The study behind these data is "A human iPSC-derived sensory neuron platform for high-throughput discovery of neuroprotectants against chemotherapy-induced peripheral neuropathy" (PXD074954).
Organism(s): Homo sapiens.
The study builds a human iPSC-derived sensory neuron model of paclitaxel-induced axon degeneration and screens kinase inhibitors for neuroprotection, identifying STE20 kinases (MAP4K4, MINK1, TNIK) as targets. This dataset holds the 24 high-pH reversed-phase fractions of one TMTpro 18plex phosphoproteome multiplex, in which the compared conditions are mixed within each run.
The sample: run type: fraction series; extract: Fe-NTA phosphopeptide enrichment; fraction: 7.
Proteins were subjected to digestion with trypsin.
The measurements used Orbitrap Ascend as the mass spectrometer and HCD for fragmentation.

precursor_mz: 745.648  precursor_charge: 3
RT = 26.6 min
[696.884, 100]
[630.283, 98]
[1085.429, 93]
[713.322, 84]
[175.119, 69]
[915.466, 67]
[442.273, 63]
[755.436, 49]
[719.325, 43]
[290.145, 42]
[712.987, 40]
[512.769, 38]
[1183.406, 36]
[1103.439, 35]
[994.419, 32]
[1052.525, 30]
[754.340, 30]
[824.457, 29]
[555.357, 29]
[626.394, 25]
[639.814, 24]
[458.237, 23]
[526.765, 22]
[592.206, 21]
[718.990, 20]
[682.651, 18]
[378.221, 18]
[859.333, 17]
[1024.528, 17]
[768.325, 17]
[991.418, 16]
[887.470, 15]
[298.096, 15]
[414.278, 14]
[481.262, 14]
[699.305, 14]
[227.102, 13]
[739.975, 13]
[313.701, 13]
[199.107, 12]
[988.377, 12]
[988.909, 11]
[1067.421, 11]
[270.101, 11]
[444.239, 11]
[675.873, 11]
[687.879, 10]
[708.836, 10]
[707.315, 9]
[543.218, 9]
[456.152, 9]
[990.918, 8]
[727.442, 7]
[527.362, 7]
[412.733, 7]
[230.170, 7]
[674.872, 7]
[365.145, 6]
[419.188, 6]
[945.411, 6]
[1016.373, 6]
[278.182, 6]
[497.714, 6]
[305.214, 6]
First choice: [+304.2071]-HIAEC[+57.0215]HPEC[+57.0215]S[+79.9663]PNEDR
Certainty: 99%
Explained intensity: 68%; Protein match: Zinc finger protein 521 (ZNF521, Q96K83); Species: Homo sapiens; Precursor neutral mass: 2233.922 Da; Order not fixed by the main ion series: P7-E8, C9-S10, P11-N12
Ions assigned:
630.283,y5+
1085.429,y9-H3PO4+
713.322,precursor-H3PO4+++ isotope
175.119,y1+
915.466,b5+
442.273,b1+
755.436,b4+
290.145,y2+
712.987,precursor-H3PO4+++
1183.406,y9+
1052.525,b6+
754.340,b10-H3PO4++
555.357,b2+
626.394,b3+
639.814,b8++
458.237,b5++
526.765,b6++
592.206,y9++
378.221,b4++
859.333,y7-H3PO4+
1024.528,a6+
887.470,a5+
298.096,internal C[+57.0215]H
414.278,a1+
699.305,y6-H3PO4+
227.102,internal PE
739.975,precursor-NH3+++
313.701,b3++
199.107,internal PE-CO
988.377,y8-H3PO4+
270.101,internal C[+57.0215]H-CO
543.218,y9-H3PO4++
727.442,a4+
527.362,a2+
419.188,y3+
278.182,b2++
305.214,tag ion